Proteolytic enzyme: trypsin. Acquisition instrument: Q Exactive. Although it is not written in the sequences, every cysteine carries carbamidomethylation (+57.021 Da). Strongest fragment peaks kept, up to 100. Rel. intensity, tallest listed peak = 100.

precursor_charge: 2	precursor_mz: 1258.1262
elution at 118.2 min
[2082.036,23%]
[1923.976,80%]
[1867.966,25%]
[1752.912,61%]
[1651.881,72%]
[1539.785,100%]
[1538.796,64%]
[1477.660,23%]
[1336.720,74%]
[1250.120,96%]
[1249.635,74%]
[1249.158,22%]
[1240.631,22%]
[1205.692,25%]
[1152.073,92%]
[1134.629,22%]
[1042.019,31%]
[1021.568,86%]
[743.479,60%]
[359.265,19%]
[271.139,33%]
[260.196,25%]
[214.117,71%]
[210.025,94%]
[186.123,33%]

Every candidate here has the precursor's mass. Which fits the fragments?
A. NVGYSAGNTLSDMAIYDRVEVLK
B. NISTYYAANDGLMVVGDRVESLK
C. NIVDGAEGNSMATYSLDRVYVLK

NVGYSAGNTLSDMAIYDRVEVLK, candidate A. How many b and y ions match? 13 for A, 1 for B and 2 for C.

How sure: high, 99%
Annotation: 1021.568: y8 | 1923.976: y17 | 1249.635: precursor-17(2+) | 1336.720: y11 | 1651.881: y14 | 214.117: b2 | 1538.796: y13 | 1752.912: y15 | 743.479: y6 | 271.139: b3 | 186.123: a2 | 1205.692: y10 | 260.196: y2 | 1477.660: b15-17 | 2082.036: y19 | 359.265: y3